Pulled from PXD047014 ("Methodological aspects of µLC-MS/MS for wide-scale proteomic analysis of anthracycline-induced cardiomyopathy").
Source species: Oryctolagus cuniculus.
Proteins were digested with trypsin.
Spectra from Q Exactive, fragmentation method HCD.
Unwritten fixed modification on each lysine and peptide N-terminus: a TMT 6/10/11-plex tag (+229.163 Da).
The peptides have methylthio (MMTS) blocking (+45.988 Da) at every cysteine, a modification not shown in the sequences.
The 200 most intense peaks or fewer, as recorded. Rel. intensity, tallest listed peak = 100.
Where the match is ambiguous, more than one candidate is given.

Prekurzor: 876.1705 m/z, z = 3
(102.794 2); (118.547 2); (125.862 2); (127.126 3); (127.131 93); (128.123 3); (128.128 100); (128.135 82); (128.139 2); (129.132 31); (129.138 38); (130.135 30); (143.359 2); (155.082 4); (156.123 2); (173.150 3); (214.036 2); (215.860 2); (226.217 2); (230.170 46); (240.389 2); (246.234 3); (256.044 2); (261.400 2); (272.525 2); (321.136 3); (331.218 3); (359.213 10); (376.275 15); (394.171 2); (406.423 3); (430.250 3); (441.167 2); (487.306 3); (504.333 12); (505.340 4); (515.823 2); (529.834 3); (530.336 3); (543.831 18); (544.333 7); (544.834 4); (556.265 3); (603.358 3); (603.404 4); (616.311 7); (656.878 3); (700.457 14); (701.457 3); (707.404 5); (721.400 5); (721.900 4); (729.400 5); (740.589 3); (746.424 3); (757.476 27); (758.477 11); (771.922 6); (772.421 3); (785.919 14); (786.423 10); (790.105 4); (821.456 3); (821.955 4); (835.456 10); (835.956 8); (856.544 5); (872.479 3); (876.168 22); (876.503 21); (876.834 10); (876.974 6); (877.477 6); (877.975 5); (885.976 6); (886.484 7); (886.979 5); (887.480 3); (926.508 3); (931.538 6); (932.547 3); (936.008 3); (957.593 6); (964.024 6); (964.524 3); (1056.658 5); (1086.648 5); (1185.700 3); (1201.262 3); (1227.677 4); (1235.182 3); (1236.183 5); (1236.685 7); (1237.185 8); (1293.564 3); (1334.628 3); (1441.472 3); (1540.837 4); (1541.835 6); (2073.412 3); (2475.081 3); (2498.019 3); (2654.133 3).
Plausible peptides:
1) EAGELKPEEEVTVGPVQK: secure, 99%
PTMs: only the fixed ones
Chemical formula: C108[13C]12H199N24[15N]3O37
Calculated mass: 2625.4834 Da
Mass error: +2.4 ppm
Intensity explained: 82%
Backbone bonds with an ion: 15 of 17
Protein: Coatomer subunit beta (COPB1, G1SDA4)
Protein positions: 496-513
Neutral mass: 2625.490 Da
Annotation:
tag reporter 127.126
tag reporter 127.131
tag reporter 128.123
tag reporter 128.128
tag reporter 128.135
tag reporter 128.139
tag reporter 129.132
tag reporter 129.138
tag reporter 130.135
internal-GP 155.082
tag ion 230.170
a1 331.218
b1 359.213
y1 376.275
b2 430.250
y2-NH3 487.306
y2 504.333
y2 13C 505.340
b6(2+) 543.831
b6(2+) 13C 544.333
b6(2+) 13C2 544.834
y3 603.404
b4 616.311
b8(2+) 656.878
y4 700.457
y4 13C 701.457
b9(2+) 721.400
b9(2+) 13C 721.900
b5 729.400
y5 757.476
y5 13C 758.477
b10(2+) 785.919
b10(2+) 13C 786.423
b11(2+) 835.456
b11(2+) 13C 835.956
y6 856.544
precursor(3+) 876.168
precursor(3+) 13C 876.503
precursor(3+) 13C2 876.834
b12(2+) 885.976
b12(2+) 13C 886.484
b12(2+) 13C2 886.979
b12(2+) 13C3 887.480
b13-H2O(2+) 926.508
y7 957.593
b14(2+) 964.024
b14(2+) 13C 964.524
y8 1056.658
b6 1086.648
y9 1185.700
y12 1540.837
y12 13C 1541.835